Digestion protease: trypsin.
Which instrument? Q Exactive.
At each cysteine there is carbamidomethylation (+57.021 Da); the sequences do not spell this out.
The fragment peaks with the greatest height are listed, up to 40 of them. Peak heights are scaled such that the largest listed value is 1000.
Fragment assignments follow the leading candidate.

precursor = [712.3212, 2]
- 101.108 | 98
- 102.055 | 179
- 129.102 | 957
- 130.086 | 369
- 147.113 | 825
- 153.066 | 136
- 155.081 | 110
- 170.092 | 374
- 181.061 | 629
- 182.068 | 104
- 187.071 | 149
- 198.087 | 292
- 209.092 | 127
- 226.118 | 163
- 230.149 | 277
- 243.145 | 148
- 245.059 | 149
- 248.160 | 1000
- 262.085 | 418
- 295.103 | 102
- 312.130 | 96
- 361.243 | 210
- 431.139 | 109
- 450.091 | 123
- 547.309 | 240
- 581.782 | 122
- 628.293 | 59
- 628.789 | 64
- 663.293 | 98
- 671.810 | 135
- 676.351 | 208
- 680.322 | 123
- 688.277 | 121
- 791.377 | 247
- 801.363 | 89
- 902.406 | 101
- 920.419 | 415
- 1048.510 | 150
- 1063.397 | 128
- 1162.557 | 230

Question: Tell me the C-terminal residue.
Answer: K (lysine).

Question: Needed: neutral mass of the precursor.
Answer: By the relation M = (m/z − 1.00728) × 2, M is 1422.628 Da.

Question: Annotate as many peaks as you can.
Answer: 147.113 [y1], 248.160 [y2], 361.243 [y3], 547.309 [y5], 676.351 [y6], 791.377 [y7], 920.419 [y8], 1048.510 [y9], 1162.557 [y10], 581.782 [y10^2], 262.085 [b2], 1063.397 [b9], 129.102 [y1-H2O], 130.086 [y1-NH3], 230.149 [y2-H2O], 902.406 [y8-H2O], 198.087 [b2-CH4SO], 245.059 [b2-NH3], 312.130 [b3-CH4SO], 680.322 [parent-CH4SO^2], 187.071 [int. EG], 243.145 [int. NK], 431.139 [int. EDEG], 101.108 [immonium K], 102.055 [immonium E]

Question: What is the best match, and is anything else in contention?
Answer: NM(ox)NKEDEGEITK
Assignment confidence: 0.99

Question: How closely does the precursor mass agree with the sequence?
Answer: Theoretical m/z = 712.3221, thus error = -1.3 ppm.

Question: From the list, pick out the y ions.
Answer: y1, y2, y3, y5, y6, y7, y8, y9 and y10.

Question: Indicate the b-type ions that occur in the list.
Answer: b2 and b9.